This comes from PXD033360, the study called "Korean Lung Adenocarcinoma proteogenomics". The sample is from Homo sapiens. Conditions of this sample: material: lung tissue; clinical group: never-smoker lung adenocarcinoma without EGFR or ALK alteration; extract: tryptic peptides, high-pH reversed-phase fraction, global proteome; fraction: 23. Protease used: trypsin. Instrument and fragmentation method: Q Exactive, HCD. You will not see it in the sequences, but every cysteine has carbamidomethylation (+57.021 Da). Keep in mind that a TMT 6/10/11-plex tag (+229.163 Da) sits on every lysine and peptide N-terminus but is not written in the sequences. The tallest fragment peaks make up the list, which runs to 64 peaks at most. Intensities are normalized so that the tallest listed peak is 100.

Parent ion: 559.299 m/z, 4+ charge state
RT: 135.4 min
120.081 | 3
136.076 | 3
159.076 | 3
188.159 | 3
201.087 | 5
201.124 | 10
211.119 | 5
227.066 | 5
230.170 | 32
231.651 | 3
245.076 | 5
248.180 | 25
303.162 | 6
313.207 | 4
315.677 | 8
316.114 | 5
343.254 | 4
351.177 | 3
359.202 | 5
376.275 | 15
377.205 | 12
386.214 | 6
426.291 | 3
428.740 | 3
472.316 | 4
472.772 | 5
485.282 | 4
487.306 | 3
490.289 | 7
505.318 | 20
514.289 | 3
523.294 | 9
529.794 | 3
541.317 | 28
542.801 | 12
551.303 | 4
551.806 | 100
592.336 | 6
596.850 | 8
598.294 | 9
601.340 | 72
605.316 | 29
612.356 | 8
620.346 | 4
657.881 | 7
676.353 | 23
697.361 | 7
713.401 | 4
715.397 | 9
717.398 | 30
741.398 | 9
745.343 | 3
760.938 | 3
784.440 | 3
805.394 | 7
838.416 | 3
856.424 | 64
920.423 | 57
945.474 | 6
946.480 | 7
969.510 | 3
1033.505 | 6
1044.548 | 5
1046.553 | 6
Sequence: M[Oxidation]LDAEDIVGTARPDEK
Probability: 0.99
Modifications: oxidation on M1 | Formula: C89[13C]8H162N22[15N]2O33S | Share of listed intensity explained: 80% | Cleavages seen: 14 of 15 | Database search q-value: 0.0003 | Protein match: Alpha-actinin-1 (ACTN1, P12814) | Residues: 221-236 | Neutral mass: 2233.167 Da | Order not fixed by the main ion series: A11-R12
Peak annotations: 159.076 [internal-GT]; 201.087 [internal-AE]; 227.066 [internal-ED-18]; 230.170 [intact tag]; 245.076 [internal-ED]; 316.114 [internal-DAE]; 359.202 [y4^2]; 376.275 [y1]; 377.205 [b1]; 386.214 [internal-GTAR]; 426.291 [b2-64]; 428.740 [y5-17^2]; 472.772 [y6^2]; 487.306 [y2-18]; 490.289 [b2]; 505.318 [y2]; 514.289 [y7-18^2]; 523.294 [y7^2]; 541.317 [b3-64]; 542.801 [y8-18^2]; 551.806 [y8^2]; 592.336 [y9-18^2]; 601.340 [y9^2]; 605.316 [b3]; 612.356 [b4-64]; 620.346 [y3]; 657.881 [y10^2]; 676.353 [b4]; 715.397 [y11^2]; 717.398 [y4]; 741.398 [b5-64]; 805.394 [b5]; 856.424 [b14-18^2]; 920.423 [b6]; 969.510 [b7-64]; 1033.505 [b7]